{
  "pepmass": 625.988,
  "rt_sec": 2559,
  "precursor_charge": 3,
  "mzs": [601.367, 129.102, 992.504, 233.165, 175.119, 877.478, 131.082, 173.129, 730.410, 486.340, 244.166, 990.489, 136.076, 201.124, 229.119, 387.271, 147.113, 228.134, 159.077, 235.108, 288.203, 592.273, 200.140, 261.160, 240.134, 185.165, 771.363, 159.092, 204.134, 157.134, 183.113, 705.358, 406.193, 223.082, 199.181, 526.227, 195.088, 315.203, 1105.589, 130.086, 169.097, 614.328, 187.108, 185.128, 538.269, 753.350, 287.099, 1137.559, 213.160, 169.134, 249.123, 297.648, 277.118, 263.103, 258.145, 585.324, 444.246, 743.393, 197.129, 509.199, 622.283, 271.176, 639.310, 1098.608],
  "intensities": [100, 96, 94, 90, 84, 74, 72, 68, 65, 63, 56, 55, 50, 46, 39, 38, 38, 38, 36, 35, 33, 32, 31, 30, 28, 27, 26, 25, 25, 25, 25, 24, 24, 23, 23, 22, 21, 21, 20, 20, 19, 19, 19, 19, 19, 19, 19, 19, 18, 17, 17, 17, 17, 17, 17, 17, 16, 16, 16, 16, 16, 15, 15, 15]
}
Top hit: EKDGNINIDFEDVVLR (confidence 0.99)
Mods: none
Chemical formula: C81H130N22O29
Explained intensity: 35%
Cleavages seen: 10 of 15
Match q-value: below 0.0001
From protein: NAD(P) transhydrogenase subunit alpha (pntA, B6ERP4)
Organism: Aliivibrio salmonicida
Order not fixed by the main ion series: E1-K2, D3-N7
Fragment ions: y1 175.12 | b2-H2O 240.13 | b2 258.15 | y2-NH3 271.18 | int DGN 287.10 | y2 288.20 | y3 387.27 | y4 486.34 | b5-H2O 526.23 | y5 601.37 | b6-H2O 639.31 | y6 730.41 | y13-H2O^2 743.39 | b7-H2O 753.35 | b7 771.36 | y7 877.48 | y8 992.50 | y9 1105.59

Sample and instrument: In terms of species, the sample is from Aliivibrio salmonicida LFI1238. Sample details: strain: LFI1238; medium: minimal medium with 1% beta-chitin as sole carbon source; time: mid-exponential phase. The protein sample was treated with trypsin for digestion. Fragmentation was carried out by HCD, with Q Exactive as the instrument.